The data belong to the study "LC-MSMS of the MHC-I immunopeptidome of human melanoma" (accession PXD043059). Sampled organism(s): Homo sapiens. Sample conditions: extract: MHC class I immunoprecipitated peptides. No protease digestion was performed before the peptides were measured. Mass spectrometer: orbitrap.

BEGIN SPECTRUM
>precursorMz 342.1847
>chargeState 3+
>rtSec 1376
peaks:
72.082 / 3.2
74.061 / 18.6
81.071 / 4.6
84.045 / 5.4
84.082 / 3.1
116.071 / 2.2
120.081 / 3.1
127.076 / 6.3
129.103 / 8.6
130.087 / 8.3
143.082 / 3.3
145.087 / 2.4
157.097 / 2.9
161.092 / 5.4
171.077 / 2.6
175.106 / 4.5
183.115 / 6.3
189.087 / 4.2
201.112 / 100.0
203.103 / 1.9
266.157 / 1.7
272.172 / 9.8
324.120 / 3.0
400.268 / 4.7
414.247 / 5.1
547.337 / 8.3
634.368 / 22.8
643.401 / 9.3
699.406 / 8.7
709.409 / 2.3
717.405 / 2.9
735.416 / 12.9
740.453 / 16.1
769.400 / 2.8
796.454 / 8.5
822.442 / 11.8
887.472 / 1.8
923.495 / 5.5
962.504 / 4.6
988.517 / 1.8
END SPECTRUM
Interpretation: TTSTSFKPR
Conf.: very strong
Lower-ranked matches: none close
Modifications: none
Calculated mass: 1023.5349 Da
Error: -2.6 ppm
Share of listed intensity explained: 32%
Bonds covered: 7 of 8
Taxon: Homo sapiens
Precursor neutral mass: 1023.532 Da
Labelled peaks:
- a1, 74.061
- immonium K-NH3, 84.082
- immonium F, 120.081
- a2, 175.106
- b2, 203.103
- y2, 272.172
- y3, 400.268
- y4, 547.337
- y5, 634.368
- y6-H2O, 717.405
- y6, 735.416
- y7, 822.442
- y8, 923.495